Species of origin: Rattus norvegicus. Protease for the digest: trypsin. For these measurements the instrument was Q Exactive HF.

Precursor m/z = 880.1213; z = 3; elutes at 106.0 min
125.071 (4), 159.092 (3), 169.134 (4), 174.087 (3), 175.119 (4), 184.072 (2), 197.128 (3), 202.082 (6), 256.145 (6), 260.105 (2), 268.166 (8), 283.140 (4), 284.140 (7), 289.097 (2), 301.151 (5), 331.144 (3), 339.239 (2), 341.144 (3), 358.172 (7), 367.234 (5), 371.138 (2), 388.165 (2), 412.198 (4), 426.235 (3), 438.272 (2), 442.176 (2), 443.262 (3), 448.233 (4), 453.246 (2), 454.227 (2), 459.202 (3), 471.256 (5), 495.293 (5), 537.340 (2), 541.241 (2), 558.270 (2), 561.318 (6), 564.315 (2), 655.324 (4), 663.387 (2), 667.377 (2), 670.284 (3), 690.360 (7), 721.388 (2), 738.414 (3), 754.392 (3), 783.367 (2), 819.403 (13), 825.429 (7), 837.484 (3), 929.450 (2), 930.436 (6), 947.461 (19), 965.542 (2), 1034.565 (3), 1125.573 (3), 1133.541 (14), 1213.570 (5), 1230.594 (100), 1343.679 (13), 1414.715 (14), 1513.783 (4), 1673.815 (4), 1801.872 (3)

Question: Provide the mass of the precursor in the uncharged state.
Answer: M = (m/z − 1.00728) × 3 = 2637.342 Da.

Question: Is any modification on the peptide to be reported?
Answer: Yes, modified as follows: carbamidomethylation on C11 and carbamidomethylation on C21.

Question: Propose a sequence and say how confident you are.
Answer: NSVGLPVAVQC(cam)VALPWQEELC(cam)LR
Probability: 0.99

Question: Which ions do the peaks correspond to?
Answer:
immonium W 159.09
internal PV-CO 169.13
a2+ 174.09
y1+ 175.12
b2-H2O+ 184.07
internal PV 197.13
b2+ 202.08
internal PW-CO 256.15
internal C(cam)V 260.11
internal GLP 268.17
b3-H2O+ 283.14
internal PW 284.14
internal QC(cam) 289.10
b3+ 301.15
internal C(cam)VA 331.14
b4-NH3+ 341.14
b4+ 358.17
internal VGLP 367.23
internal VQC(cam) 388.17
internal PWQ 412.20
a5+ 443.26
y3+ 448.23
b5-H2O+ 453.25
b5-NH3+ 454.23
internal AVQC(cam) 459.20
b5+ 471.26
internal PVAVQ 495.29
internal PWQE 541.24
y8-H2O++ 558.27
y4+ 561.32
internal PVAVQC(cam) 655.32
b7+ 667.38
internal PWQEE 670.28
y5+ 690.36
b8-NH3+ 721.39
b8+ 738.41
internal PWQEEL 783.37
y6+ 819.40
b9+ 837.48
y7-H2O+ 929.45
y7-NH3+ 930.44
y7+ 947.46
b10+ 965.54
b11+ 1125.57
y8+ 1133.54
y9-NH3+ 1213.57
y9+ 1230.59
y10+ 1343.68
y11+ 1414.72
y12+ 1513.78
y13+ 1673.82
y14+ 1801.87

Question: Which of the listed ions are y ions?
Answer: y1, y3, y4, y5, y6, y7, y8, y9, y10, y11, y12, y13 and y14.